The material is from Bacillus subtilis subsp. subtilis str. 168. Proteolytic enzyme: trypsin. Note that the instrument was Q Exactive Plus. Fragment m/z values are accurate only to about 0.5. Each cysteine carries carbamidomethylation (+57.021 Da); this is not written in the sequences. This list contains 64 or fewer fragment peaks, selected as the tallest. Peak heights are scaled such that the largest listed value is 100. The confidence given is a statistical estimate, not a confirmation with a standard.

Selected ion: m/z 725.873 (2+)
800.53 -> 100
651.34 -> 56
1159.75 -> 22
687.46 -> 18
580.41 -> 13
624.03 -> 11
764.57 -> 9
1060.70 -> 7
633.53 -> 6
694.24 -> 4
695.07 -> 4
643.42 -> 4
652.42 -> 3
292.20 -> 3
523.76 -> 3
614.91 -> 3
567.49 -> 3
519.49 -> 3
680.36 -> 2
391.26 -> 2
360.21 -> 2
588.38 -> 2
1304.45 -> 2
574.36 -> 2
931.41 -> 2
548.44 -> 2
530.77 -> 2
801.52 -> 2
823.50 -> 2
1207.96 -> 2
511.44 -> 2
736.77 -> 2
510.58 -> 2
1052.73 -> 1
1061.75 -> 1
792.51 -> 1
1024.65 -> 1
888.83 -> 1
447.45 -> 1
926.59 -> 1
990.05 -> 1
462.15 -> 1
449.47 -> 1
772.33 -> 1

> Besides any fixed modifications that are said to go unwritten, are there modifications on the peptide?
Yes. To be listed: oxidation on M4.

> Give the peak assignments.
ion	m/z
y3	292.20
y4	391.26
b5	574.36
b10^2+	580.41
b11^2+	624.03
y6	651.34
y6 M+1	652.42
b6	687.46
y7	764.57
b7	800.53
b7 M+1	801.52
b9	1060.70
b9 M+1	1061.75
b10	1159.75

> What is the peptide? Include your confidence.
ARQM[Oxidation]ALLPYVSGE
Posterior probability: 99%

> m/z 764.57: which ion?
What appears at m/z 764.57 is y7, namely the last 7 residues (LPYVSGE), charge 1+.

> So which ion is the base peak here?
The ion b7 accounts for m/z 800.53: the first 7 residues (ARQMALL), charge 1+.

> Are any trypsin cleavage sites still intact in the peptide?
1 missed, following R2.